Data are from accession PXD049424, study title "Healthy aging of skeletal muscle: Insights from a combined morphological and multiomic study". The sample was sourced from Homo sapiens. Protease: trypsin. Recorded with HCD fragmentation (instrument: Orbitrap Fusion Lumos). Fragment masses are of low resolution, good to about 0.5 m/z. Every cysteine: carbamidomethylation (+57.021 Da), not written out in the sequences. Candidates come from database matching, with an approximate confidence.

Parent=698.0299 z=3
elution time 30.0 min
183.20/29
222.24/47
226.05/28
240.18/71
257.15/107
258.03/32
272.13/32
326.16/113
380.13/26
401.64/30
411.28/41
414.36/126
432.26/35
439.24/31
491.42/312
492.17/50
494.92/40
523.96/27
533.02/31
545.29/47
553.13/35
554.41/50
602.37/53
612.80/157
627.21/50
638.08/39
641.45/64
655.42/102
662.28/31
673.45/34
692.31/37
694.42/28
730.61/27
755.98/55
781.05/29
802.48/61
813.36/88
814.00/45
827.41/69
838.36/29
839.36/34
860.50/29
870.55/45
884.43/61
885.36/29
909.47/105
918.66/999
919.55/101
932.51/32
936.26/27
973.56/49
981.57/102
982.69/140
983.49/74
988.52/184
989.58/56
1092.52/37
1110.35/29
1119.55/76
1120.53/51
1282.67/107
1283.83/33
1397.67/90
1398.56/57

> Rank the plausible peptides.
KKPLDIDYMGEEQLREK (secure)

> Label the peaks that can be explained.
240.18: b(2)-NH3 | 257.15: b(2) | 326.16: a(3) | 414.36: y(3)-H2O | 432.26: y(3) | 494.92: y(8)++ | 545.29: y(4) | 612.80: y(15)+++ | 655.42: y(5)-H2O or y(16)+++ | 673.45: y(5) | 755.98: y(12)++ | 802.48: y(6) | 813.36: y(13)++ | 918.66: y(15)++ | 982.69: y(16)++ | 988.52: y(8) | 989.58: y(8) isotope | 1119.55: y(9) | 1120.53: y(9) isotope | 1282.67: y(10) | 1283.83: y(10) isotope | 1397.67: y(11) | 1398.56: y(11) isotope